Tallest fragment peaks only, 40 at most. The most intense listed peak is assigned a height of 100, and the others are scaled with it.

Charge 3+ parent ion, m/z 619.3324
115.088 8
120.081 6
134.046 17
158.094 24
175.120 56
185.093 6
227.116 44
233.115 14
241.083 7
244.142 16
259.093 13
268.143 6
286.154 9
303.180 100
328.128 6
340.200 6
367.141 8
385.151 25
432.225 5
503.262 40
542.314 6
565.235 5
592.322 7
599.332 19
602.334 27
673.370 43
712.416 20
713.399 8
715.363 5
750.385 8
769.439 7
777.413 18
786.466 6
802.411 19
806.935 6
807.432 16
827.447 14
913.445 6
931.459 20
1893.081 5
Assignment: SRLANGLGREEAVAEGAR [almost certain, 99%]
Error: +5.0 ppm; Species: Homo sapiens; Measured neutral mass: 1854.975 Da; Stretches of unproven order: S1-R2, A4-N5, G16-A17
Peak annotations:
- y3, 303.180
- y1, 175.120
- b2-NH3, 227.116
- y7, 673.370
- y5, 503.262
- y6, 602.334
- y1-NH3, 158.094
- y9, 931.459
- b7, 712.416
- y8, 802.411
- b6, 599.332
- b15^2, 777.413
- b2, 244.142
- internal EE, 259.093
- y3-NH3, 286.154
- y15^2, 750.385
- b11^2, 592.322
- b8, 769.439
- internal EE-H2O, 241.083
- b3-NH3, 340.200
- b5, 542.314
- y9-H2O, 913.445
- y16^2, 806.935
- y4, 432.225

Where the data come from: The origin of the sample is Homo sapiens. Fragmentation | HCD.